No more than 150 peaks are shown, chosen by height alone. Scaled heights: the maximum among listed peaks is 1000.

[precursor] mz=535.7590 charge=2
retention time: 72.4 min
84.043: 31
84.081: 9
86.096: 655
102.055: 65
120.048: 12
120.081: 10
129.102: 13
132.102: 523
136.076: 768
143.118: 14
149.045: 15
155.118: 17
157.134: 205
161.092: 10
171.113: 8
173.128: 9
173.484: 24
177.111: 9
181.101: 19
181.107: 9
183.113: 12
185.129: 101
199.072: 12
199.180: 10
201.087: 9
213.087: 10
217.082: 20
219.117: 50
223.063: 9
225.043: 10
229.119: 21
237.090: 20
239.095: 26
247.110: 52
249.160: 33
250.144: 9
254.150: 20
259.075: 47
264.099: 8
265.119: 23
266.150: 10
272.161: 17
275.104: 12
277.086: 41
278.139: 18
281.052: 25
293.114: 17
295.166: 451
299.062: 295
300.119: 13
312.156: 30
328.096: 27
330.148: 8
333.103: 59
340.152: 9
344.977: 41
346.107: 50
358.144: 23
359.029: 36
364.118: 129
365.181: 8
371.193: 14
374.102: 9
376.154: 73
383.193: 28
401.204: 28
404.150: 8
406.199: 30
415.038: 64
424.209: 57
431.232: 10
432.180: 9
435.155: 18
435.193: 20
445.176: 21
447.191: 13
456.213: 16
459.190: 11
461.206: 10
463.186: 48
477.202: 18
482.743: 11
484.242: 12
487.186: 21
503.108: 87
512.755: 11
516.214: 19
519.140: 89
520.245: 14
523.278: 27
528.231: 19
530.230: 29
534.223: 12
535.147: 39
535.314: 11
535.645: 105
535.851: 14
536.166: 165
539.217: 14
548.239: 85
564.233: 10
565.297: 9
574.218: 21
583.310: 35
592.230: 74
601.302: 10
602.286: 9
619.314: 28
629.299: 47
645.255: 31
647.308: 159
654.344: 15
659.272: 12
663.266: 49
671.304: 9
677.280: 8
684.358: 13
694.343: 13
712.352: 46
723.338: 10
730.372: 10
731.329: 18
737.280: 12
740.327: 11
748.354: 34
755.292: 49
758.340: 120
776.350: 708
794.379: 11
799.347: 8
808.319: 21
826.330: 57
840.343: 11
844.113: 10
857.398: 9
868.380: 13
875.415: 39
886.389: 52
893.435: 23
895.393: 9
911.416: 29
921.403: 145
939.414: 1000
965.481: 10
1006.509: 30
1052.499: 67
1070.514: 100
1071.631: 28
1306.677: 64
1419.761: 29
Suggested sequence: ALSEM[Oxidation]VEYI
ID confidence: 99%
Elemental formula: C47H75N9O17S
Error: +3.1 ppm
Share of listed intensity explained: 72%
Bond coverage: 7 of 8
From protein: Serine/threonine-protein phosphatase 2A 56 kDa regulatory subunit gamma isoform (PPP2R5C, Q13362)
Neutral mass: 1069.503 Da
Peak labels:
  939.41 b8
  136.08 imm(Y)
  776.35 b7
  86.10 imm(L/I)
  132.10 y1
  295.17 y2
  157.13 a2
  647.31 b6
  921.40 b8-H2O
  364.12 internal-SEM[Oxidation]
  758.34 b7-H2O
  185.13 b2
  1070.51 prec
  548.24 b5
  376.15 internal-EM[Oxidation]V
  102.06 imm(E)
  424.21 y3
  886.39 y7
  247.11 internal-M[Oxidation]V
  219.12 internal-M[Oxidation]V-CO
  346.11 internal-SEM[Oxidation]-H2O
  463.19 internal-SEM[Oxidation]V
  629.30 b6-H2O
  259.08 internal-EM[Oxidation]-H2O
  712.35 b7-CH4SO
  277.09 internal-EM[Oxidation]
  875.42 b8-CH4SO
  583.31 b6-CH4SO
  748.35 a7
  84.04 imm(E-H2O)
  406.20 y3-H2O
  911.42 a8
  530.23 b5-H2O
  401.20 b4
  619.31 a6
  383.19 b4-H2O
  523.28 y4
  358.14 internal-EM[Oxidation]V-H2O
  265.12 internal-EY-CO
  229.12 internal-VE
  217.08 internal-SE
  254.15 b3-H2O
  477.20 internal-LSEM[Oxidation]
  272.16 b3
  293.11 internal-EY
  520.25 a5
  539.22 internal-M[Oxidation]VEY
  868.38 y7-H2O
  275.10 internal-EY-H2O
  484.24 b5-CH4SO
  199.07 internal-SE-H2O
  799.35 y6

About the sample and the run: In terms of species, the sample is from Homo sapiens. Sample conditions: run type: fraction series; strain: SK-N-MC expressing HLA-A*02:01; material: cells; health: Ewing sarcoma; treatment: untreated; extract: HLA class I peptides (bb7.2 immunoprecipitation); fraction: 9. Peptides analyzed as is, no protease digest. Spectrometer: Orbitrap Fusion.